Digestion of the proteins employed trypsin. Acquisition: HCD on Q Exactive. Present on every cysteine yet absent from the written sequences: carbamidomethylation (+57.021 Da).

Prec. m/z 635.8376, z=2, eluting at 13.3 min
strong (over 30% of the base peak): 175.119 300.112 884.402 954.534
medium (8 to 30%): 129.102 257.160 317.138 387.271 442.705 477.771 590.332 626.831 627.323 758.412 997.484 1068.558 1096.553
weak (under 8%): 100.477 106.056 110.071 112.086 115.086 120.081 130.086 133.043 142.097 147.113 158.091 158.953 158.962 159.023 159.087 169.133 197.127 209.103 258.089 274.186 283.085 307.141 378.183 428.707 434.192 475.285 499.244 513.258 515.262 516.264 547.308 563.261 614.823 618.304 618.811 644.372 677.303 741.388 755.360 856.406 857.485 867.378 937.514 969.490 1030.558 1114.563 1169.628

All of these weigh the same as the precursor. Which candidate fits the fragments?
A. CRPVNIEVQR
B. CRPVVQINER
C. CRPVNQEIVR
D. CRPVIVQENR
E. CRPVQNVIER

(C)

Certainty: 0.99
Assigned peaks: {"112.086": "imm R-17", "133.043": "a1", "158.091": "y1-17", "169.133": "internal PV-28", "175.119": "y1", "197.127": "internal PV", "257.160": "y2-17", "274.186": "y2", "300.112": "b2-17", "317.138": "b2", "378.183": "b6^2", "387.271": "y3", "434.192": "b7-17^2", "442.705": "b7^2", "477.771": "y8^2", "499.244": "b8^2", "513.258": "b4", "547.308": "y9-17^2", "626.831": "prec-18^2", "627.323": "prec-17^2", "644.372": "y5", "741.388": "y6-17", "755.360": "b6", "758.412": "y6", "856.406": "a7", "857.485": "y7", "867.378": "b7-17", "884.402": "b7", "937.514": "y8-17", "954.534": "y8", "969.490": "a8", "997.484": "b8", "1068.558": "a9", "1096.553": "b9"}